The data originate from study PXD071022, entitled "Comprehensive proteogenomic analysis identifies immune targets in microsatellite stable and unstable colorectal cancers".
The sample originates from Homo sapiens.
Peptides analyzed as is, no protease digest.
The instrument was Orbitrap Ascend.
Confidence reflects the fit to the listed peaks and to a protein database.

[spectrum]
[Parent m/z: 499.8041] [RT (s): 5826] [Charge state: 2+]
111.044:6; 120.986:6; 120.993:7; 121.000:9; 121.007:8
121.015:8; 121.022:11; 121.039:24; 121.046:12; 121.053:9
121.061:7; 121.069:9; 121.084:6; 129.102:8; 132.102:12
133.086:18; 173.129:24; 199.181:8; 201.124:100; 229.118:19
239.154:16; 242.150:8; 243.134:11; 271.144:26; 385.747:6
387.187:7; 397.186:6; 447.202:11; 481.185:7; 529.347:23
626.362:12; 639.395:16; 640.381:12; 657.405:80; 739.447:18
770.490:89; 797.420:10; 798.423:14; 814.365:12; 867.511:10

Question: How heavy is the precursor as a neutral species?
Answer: The value is 997.594 Da, the product of (m/z − 1.00728) and 2.

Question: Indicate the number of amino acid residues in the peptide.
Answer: Its length is 8 residues.

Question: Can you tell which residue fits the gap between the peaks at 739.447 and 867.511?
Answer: The difference is 128.064, which corresponds to glutamine (Q), residue mass 128.059.

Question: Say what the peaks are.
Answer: 132.10 (y1), 529.35 (y4), 657.41 (y5), 770.49 (y6), 385.75 (y6²⁺), 229.12 (b2), 626.36 (b5), 739.45 (b6), 867.51 (b7), 242.15 (y2-H2O), 243.13 (y2-NH3), 640.38 (y5-NH3), 201.12 (a2)

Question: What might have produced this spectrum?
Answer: DLIQRLQL
Assignment confidence: 0.99

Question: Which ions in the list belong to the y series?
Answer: y1, y4, y5 and y6.

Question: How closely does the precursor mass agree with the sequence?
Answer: m/z calculated: 499.8033. Resulting error: +1.6 ppm.

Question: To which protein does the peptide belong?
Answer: Coatomer subunit alpha (COPA, P53621), residues 1005 to 1012.

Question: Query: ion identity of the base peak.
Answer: m/z 201.124 is a2: the first 2 residues (DL), charge 1+, minus CO.